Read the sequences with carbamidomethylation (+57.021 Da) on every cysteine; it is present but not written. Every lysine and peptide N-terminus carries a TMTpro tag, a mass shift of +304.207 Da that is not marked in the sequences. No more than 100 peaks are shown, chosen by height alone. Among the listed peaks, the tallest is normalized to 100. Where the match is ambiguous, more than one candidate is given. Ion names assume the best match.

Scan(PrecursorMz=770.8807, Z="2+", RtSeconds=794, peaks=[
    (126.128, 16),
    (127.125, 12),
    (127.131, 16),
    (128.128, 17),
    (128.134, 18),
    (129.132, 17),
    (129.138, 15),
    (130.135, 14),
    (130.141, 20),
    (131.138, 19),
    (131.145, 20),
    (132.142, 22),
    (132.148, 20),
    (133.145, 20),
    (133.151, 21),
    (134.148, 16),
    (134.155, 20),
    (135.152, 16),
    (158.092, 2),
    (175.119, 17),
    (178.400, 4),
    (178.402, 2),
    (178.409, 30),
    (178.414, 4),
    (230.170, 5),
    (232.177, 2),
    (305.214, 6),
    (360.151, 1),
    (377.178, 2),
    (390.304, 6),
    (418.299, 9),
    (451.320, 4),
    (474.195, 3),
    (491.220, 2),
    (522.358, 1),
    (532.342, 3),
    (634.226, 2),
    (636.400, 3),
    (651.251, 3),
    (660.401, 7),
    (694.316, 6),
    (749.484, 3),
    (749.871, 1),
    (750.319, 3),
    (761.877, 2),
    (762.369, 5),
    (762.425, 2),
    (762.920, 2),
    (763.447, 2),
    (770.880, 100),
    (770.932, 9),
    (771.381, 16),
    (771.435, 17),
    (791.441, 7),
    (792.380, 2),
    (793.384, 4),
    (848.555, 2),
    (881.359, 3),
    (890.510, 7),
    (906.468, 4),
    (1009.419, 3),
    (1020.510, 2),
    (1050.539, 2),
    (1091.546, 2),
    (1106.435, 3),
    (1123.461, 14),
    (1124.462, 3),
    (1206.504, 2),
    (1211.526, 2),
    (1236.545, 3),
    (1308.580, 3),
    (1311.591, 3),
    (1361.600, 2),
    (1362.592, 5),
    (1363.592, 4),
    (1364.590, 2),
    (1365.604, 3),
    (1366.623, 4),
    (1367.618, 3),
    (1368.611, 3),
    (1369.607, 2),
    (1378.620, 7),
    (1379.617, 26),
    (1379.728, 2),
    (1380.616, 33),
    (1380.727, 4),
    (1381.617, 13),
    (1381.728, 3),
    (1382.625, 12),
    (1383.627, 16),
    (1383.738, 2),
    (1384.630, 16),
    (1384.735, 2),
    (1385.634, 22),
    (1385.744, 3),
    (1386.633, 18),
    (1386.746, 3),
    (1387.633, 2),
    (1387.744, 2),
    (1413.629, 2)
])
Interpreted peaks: reporter 126.128 | reporter 127.125 | reporter 127.131 | reporter 128.128 | reporter 128.134 | reporter 129.132 | reporter 129.138 | reporter 130.135 | reporter 130.141 | reporter 131.138 | reporter 131.145 | reporter 132.142 | reporter 132.148 | reporter 133.145 | reporter 133.151 | reporter 134.148 | reporter 134.155 | reporter 135.152 | y1-NH3 158.092 | y1 175.119 | tag ion 305.214 | y3-NH3 360.151 | y3 377.178 | a1 390.304 | b1 418.299 | y4-NH3 474.195 | y4 491.220 | b2 532.342 | y5-NH3 634.226 | y5 651.251 | b3 660.401 | y6 750.319 | precursor-H2O²⁺ 761.877 | precursor-NH3²⁺ 762.369 | a4 763.447 | precursor²⁺ 770.880 | precursor²⁺ iso1 771.381 | b4 791.441 | y7 881.359 | b5 890.510 | y8 1009.419 | b6 1050.539 | y9-NH3 1106.435 | y9 1123.461 | y9 iso1 1124.462
Call: INQMVCNSDR
Probability: 99%
Alternatives: nothing close
PTMs: only the fixed ones; Theoretical neutral mass: 1539.7458 Da; Error: +0.7 ppm; Matched intensity: 62%; Bond coverage: 8 of 9; Taxon: Homo sapiens; Neutral mass: 1539.747 Da; Order taken from the database: S8-D9
Likely interfering peptide: CNDVINAK (2+), giving y1 451.320 | y2 522.358 | y3 636.400 | b3 694.316 | y4 749.484 | b4 793.384 | y5 848.555 | b5 906.468 | b6 1020.510 | b7 1091.546

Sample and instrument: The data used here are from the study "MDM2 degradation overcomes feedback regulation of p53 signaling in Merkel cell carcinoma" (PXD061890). In terms of species, the sample is from Homo sapiens. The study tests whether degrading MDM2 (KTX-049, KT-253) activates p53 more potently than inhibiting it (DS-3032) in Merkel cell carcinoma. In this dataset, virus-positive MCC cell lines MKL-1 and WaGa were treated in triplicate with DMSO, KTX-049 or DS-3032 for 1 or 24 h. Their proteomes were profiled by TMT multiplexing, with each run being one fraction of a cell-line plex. The proteins underwent trypsin digestion. The spectra come from Orbitrap Fusion Lumos, and fragmentation was by HCD.